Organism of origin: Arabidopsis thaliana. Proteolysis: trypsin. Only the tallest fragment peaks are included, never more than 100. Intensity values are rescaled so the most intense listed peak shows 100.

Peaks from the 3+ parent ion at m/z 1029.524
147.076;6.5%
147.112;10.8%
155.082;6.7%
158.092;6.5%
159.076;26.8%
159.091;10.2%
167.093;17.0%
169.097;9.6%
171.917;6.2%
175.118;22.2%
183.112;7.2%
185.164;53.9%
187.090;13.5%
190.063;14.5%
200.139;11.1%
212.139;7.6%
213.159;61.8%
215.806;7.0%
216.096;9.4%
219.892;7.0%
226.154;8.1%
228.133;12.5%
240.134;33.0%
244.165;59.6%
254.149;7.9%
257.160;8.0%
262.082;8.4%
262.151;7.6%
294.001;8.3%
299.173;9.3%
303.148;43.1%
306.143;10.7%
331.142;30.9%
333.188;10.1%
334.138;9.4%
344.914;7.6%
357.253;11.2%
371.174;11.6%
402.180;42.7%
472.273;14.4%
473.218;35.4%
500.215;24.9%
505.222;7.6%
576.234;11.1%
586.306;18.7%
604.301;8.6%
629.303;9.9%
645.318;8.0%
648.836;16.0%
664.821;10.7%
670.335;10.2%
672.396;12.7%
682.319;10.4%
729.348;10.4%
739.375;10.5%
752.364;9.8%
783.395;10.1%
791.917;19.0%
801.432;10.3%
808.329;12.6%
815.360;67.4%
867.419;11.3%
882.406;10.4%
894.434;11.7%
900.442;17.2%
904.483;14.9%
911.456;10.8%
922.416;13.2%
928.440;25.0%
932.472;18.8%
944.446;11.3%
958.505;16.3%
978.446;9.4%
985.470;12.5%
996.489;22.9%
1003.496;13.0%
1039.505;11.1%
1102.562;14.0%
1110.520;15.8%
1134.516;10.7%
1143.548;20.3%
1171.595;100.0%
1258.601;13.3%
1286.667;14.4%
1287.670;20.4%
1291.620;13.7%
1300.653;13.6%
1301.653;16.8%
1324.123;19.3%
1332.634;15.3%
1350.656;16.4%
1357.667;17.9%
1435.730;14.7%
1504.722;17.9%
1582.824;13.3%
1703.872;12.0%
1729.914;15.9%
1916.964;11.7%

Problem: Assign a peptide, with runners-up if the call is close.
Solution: VIINPNRPSTQTNFFE[Carbamidomethyl]PAAMESIDIPK
Reliability: 90%
Close rivals: none found

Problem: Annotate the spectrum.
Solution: 147.11 = y1; 185.16 = a2; 213.16 = b2; 226.15 = y2-H2O; 228.13 = y4-NH3++; 240.13 = int PAA; 244.17 = y2; 357.25 = y3; 371.17 = int PAAM; 472.27 = y4; 500.22 = int PAAME; 586.31 = y11++; 670.34 = y12-H2O++; 672.40 = y6; 783.40 = b14-NH3++; 791.92 = b14++; 801.43 = y7; 932.47 = y8; 958.51 = b16++; 1003.50 = y9; 1039.51 = y18-H2O++; 1143.55 = b20++; 1171.60 = y11; 1324.12 = y23++; 1357.67 = y12; 1504.72 = y13; 1582.82 = b14; 1729.91 = b15

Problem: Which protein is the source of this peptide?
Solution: Transducin/WD40 repeat-like superfamily protein (TWD40-1, F4J0P2), residues 277 to 303; number of other genes with the same peptide: 5.

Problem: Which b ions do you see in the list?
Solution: b2, b14, b15, b16 and b20.

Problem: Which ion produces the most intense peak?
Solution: mz=1171.595; ion=y11; description=the last 11 residues (PAAMESIDIPK), charge 1+

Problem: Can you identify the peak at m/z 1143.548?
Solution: m/z 1143.548 represents b20++, namely the first 20 residues (VIINPNRPSTQTNFFEPAAM), charge 2+.